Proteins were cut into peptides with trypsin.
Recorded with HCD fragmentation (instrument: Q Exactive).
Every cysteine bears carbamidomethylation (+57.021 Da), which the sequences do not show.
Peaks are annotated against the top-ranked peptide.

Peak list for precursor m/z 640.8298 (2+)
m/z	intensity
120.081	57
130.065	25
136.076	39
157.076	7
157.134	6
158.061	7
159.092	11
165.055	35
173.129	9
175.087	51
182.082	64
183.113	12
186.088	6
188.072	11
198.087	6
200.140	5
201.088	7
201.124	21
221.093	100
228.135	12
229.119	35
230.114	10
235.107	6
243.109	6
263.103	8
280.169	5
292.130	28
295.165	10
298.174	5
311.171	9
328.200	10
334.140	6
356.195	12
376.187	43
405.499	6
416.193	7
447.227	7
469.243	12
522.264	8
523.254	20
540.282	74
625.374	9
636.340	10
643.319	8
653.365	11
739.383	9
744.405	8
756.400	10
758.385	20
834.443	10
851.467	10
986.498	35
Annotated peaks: y1 at 182.082 | y2 at 295.165 | y8 at 834.443 | b2 at 229.119 | b3 at 376.187 | b4 at 447.227 | b7 at 744.405 | b10 at 986.498 | a2 at 201.124 | int GNA at 243.109 | int DFA at 334.140 | int LGNA at 356.195 | int PSLGN at 469.243 | int PSLGNA at 540.282 | Imm-F at 120.081 | Imm-Y at 136.076
Matches:
1) LDFAPSLGNAIY, probability 99%
Modified residues: none; Monoisotopic mass: 1279.6449 Da; Precursor error: +0.2 ppm; Neutral mass: 1279.645 Da; Cleavage: one end was not made by the enzyme